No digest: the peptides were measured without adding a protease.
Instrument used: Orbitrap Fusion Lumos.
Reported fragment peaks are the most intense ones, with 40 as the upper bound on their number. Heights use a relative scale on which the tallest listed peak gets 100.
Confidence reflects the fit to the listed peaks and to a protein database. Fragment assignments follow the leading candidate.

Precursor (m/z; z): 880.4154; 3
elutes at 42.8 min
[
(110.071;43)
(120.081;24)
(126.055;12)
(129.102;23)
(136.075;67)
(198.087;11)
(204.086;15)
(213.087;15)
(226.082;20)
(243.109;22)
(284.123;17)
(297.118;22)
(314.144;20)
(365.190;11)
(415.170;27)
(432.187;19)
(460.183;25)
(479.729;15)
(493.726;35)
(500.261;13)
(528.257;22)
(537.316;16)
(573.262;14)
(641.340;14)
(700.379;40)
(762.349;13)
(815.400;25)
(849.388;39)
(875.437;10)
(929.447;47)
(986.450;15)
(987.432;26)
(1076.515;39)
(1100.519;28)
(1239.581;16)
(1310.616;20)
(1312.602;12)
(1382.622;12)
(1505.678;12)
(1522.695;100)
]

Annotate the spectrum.
y4+ 537.316; y5+ 700.379; y6+ 815.400; y7+ 929.447; y8+ 1076.515; y9+ 1239.581; y10+ 1310.616; y12+ 1522.695; b2+ 243.109; b3+ 314.144; y12-NH3+ 1505.678; b2-NH3+ 226.082; b3-NH3+ 297.118; b4-NH3+ 460.183; b5-NH3+ 573.262; b7-H2O+ 849.388; b8-H2O+ 986.450; b8-NH3+ 987.432; b8-H2O++ 493.726; b9-NH3+ 1100.519; b11-NH3+ 1312.602; internal PD 213.087; internal PDA 284.123; internal NHI 365.190; internal YNH 415.170; internal LYNH 528.257; H immonium 110.071; F immonium 120.081; Y immonium 136.075

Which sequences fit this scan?
1. QNAYLYNHIPDAYFNDYSRYL-[Amidated]: 99%

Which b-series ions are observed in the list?
b2 and b3.

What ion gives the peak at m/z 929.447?
Assignment for m/z 929.447: y7+, i.e. the last 7 residues (NDYSRYL), charge 1+.

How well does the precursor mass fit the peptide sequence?
The error is +0.1 ppm relative to the theoretical m/z of 880.4153.

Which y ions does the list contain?
y4, y5, y6, y7, y8, y9, y10 and y12.